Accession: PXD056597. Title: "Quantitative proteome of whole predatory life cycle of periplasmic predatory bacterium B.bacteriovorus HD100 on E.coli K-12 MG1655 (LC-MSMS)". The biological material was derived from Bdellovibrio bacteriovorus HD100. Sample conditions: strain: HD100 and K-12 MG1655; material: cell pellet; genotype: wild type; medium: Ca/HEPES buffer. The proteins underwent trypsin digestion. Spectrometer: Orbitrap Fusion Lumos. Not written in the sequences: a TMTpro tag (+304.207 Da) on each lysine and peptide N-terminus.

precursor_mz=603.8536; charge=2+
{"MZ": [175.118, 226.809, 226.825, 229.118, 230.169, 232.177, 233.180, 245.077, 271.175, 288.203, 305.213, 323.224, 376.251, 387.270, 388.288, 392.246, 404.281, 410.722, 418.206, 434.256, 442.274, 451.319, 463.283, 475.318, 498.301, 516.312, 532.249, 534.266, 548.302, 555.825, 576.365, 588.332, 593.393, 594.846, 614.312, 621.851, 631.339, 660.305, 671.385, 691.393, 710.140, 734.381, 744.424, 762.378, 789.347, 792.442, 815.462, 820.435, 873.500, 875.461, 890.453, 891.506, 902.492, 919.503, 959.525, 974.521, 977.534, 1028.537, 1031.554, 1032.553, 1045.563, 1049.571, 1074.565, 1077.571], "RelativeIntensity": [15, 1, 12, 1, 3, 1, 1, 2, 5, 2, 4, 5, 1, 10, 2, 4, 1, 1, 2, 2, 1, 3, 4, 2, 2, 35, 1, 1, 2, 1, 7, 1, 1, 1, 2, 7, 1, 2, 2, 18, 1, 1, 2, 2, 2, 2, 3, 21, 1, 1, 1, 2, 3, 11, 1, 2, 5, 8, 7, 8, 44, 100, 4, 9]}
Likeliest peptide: SAIDEVIR [high]
Modified residues: only the fixed ones; Elemental formula: C46[13C]7H92N12[15N]2O17; Calculated monoisotopic mass: 1205.6940 Da; Bond coverage: 7 of 7; Protein: Hypothetical abductin-like protein (Bd2372, Q6MKL6); Organism: Bdellovibrio bacteriovorus; Measured neutral mass: 1205.693 Da; Order not shown by the fragments: none
Peak annotations:
ion	m/z
y1	175.118
y2-NH3	271.175
y2	288.203
cleaved tag	305.213
y3	387.270
b1	392.246
b2	463.283
y4-H2O	498.301
y4	516.312
b3	576.365
precursor-H2O++	594.846
y5-NH3	614.312
y5	631.339
b4	691.393
y6	744.424
a5	792.442
y7	815.462
b5	820.435
a6	891.506
b6	919.503